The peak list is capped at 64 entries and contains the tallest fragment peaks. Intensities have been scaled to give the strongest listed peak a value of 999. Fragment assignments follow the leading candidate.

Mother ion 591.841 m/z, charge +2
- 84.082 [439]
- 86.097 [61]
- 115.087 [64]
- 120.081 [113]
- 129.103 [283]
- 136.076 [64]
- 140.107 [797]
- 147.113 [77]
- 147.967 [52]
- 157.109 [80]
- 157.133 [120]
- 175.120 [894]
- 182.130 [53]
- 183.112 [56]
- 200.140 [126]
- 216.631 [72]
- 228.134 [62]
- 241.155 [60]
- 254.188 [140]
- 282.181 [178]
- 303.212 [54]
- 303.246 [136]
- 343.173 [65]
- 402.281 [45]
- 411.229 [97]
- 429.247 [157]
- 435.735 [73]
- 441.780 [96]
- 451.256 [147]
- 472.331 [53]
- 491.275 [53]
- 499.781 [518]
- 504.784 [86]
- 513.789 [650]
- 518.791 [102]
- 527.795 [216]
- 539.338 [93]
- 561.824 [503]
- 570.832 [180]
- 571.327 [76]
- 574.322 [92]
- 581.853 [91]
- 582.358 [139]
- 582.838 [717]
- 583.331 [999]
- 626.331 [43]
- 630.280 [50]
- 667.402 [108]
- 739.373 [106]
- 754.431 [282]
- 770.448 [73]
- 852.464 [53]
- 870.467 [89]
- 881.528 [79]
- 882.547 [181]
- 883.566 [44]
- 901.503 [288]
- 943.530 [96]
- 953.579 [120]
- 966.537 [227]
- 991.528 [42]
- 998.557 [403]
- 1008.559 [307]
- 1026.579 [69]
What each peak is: y1+ +K (147.113); y2+ +R (303.212); y3+ +V (402.281); y4+ +H (539.338); y5+ +Q (667.402); y6+ +S (754.431); y7+ +F (901.503); y7++ (451.256); y8+ +P (998.557); y8++ (499.781); b2+ +K(+56.03)P (282.181); b3+ +F (429.247); b8++ (518.791); y1-H2O+ (129.103); y8-NH3++ (491.275); b5-H2O+ (626.331); a1+ (157.133); a2+ (254.188); precursor-H2O++ (582.838); precursor-NH3++ (583.331); imm. K-NH3 (84.082); imm. F (120.081)
Ranked matches:
1) K(+56.03)PFSQHVRK (85%)
Mods: propionylation on K1
Formula: C54H87N17O13
Matched intensity: 45%
Bond coverage: 8 of 8
Source protein: Large ribosomal subunit protein eL6 (RPL6, Q02878)
Protein positions: 131-139
Species: Homo sapiens
Observed mass: 1181.667 Da

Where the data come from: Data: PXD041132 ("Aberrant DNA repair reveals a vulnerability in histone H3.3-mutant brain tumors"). Sample species: Homo sapiens. Experimental condition: strain: U2OS; material: cells (histone gel bands from total extract). Enzymatic digestion was performed using trypsin. Tandem mass spectra were obtained on Q Exactive HF by means of HCD fragmentation.